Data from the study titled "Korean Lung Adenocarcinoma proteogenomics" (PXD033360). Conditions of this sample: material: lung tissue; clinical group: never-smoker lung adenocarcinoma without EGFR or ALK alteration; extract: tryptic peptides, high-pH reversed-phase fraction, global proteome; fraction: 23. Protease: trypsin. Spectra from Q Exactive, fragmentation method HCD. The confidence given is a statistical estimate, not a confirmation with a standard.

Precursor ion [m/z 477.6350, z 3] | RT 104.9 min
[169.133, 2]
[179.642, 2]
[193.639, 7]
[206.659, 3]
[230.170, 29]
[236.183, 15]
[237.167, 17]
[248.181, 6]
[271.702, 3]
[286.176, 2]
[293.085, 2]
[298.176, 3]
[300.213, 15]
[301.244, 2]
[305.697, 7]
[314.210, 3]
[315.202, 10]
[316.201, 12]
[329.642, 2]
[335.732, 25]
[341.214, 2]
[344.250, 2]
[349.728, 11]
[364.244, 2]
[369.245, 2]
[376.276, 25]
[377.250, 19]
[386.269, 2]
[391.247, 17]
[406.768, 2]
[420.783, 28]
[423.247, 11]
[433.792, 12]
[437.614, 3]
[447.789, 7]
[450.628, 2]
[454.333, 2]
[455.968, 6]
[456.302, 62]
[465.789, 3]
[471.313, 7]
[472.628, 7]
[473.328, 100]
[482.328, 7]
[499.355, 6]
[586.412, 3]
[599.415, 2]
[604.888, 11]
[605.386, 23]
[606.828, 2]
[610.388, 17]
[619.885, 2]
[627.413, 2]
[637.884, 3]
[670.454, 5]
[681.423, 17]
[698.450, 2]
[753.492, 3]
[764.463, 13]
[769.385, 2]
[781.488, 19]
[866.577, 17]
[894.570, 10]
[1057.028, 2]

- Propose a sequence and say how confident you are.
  {"(+229.16)-RIQAM(+15.99)IPK(+229.16)": "99%"}

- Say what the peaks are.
  193.639: b1++
230.170: whole tag
237.167: y2++
305.697: b3-NH3++
314.210: b3++
341.214: b4-NH3++
349.728: b4++
376.276: y1
386.269: b1
423.247: b5++
456.302: y2-NH3
473.328: y2
482.328: b2-NH3
499.355: b2
586.412: y3
599.415: a3
610.388: b3-NH3
627.413: b3
670.454: a4
681.423: b4-NH3
698.450: b4
781.488: b5-CH4SO
894.570: b6-CH4SO

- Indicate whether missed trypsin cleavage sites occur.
  Number missed: 1, directly after R1.

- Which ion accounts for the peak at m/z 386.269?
  The peak at m/z 386.269 is assigned to b1, which represents the first residue (R), charge 1+.